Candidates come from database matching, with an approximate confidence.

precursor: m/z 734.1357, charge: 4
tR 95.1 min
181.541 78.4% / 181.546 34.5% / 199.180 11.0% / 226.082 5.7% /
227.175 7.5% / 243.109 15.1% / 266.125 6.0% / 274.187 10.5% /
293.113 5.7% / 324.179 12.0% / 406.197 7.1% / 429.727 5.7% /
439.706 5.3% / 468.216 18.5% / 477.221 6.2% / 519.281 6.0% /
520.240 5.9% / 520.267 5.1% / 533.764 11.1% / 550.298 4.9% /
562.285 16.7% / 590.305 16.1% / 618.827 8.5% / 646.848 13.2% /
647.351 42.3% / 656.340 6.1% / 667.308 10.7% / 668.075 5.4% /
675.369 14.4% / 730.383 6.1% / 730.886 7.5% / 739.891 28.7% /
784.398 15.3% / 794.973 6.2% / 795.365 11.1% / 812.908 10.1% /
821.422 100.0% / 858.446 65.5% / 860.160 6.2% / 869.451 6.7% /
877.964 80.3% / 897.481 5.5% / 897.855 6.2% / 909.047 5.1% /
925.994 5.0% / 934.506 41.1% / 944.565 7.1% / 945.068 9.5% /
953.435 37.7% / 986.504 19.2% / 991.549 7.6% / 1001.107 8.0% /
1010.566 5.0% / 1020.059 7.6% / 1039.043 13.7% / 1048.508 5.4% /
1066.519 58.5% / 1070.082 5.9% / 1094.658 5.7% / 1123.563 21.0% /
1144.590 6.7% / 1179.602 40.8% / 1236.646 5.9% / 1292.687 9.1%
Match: KFDEFQTGILIYELLHQPNPFEVR
ID confidence: near certain
Also possible: none
Modified residues: none
Formula: C138H205N33O38
Monoisotopic mass: 2932.5123 Da
Precursor error: +0.5 ppm
Share of listed intensity explained: 75%
Source protein: Inactive tyrosine-protein kinase PRAG1 (PRAG1, Q86YV5)
Neutral mass: 2932.514 Da
Labelled peaks:
y2 274.187
y4 550.298
y5 647.351
y5²⁺ 324.179
y7 858.446
y7²⁺ 429.727
y8 986.504
y9 1123.563
y9²⁺ 562.285
y10 1236.646
y10²⁺ 618.827
y11²⁺ 675.369
y12²⁺ 739.891
y13²⁺ 821.422
y14²⁺ 877.964
y15²⁺ 934.506
y18²⁺ 1070.082
b4 520.240
b5 667.308
b6 795.365
b8 953.435
b8²⁺ 477.221
b9 1066.519
b9²⁺ 533.764
b10 1179.602
b10²⁺ 590.305
b11 1292.687
b11²⁺ 646.848
y12-H2O²⁺ 730.886
y13-NH3²⁺ 812.908
y14-NH3²⁺ 869.451
y15-NH3²⁺ 925.994
b7-H2O²⁺ 439.706
b8-H2O²⁺ 468.216
b9-H2O 1048.508
internal IL-CO 199.180
internal IL 227.175
internal HQ 266.125
internal YE 293.113
internal IYE 406.197
internal LIYE 519.281

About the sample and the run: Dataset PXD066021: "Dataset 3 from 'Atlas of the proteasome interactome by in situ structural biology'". This one is from Homo sapiens. Protease for the digest: trypsin. Mass spectrometer used: Orbitrap Eclipse.